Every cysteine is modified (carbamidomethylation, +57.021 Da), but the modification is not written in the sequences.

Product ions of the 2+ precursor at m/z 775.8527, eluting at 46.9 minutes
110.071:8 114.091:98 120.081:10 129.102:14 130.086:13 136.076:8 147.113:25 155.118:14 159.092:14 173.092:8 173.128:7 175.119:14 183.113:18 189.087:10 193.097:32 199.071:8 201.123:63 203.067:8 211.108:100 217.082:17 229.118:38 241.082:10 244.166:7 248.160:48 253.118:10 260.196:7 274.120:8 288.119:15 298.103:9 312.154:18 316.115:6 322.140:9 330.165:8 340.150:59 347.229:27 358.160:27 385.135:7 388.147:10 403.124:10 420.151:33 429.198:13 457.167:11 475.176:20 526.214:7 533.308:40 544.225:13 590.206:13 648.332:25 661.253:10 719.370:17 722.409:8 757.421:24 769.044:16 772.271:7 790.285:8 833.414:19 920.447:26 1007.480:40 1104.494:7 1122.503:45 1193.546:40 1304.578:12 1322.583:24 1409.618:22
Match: (+42.01)-VSEADSSNADWVTK (almost certain, 99%)
Formula: C65H99N17O27 | Theoretical neutral mass: 1549.6896 Da | Precursor mass error: +0.8 ppm | Share of listed intensity explained: 73% | Cleavages seen: 13 of 13 | Organism: Homo sapiens | Measured neutral mass: 1549.691 Da | Stretches of unproven order: none
Identified fragments:
  147.11 y1
  248.16 y2
  347.23 y3
  533.31 y4
  648.33 y5
  719.37 y6
  833.41 y7
  920.45 y8
  1007.48 y9
  1122.50 y10
  1193.55 y11
  1322.58 y12
  1409.62 y13
  229.12 b2
  358.16 b3
  429.20 b4
  544.23 b5
  129.10 y1-H2O
  130.09 y1-NH3
  1104.49 y10-H2O
  1304.58 y12-H2O
  211.11 b2-H2O
  340.15 b3-H2O
  526.21 b5-H2O
  114.09 a1
  201.12 a2
  330.17 a3
  189.09 int(SE-CO)
  199.07 int(SE-H2O)
  203.07 int(DS)
  217.08 int(SE)
  288.12 int(SEA)
  298.10 int(EAD-H2O)
  316.12 int(EAD)
  388.15 int(SNAD)
  159.09 immonium W

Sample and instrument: Source organism: Homo sapiens. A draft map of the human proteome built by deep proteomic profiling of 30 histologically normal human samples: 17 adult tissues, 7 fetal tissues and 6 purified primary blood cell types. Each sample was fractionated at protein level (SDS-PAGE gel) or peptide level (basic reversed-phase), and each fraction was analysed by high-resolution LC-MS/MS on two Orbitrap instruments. Sample conditions: clinical group: histologically normal; time: adult; material: testis; extract: SDS-PAGE gel protein fractionation; method: gel fractionation, LTQ Orbitrap Elite; fraction: 08. Digestion enzyme: trypsin. Fragmentation = HCD.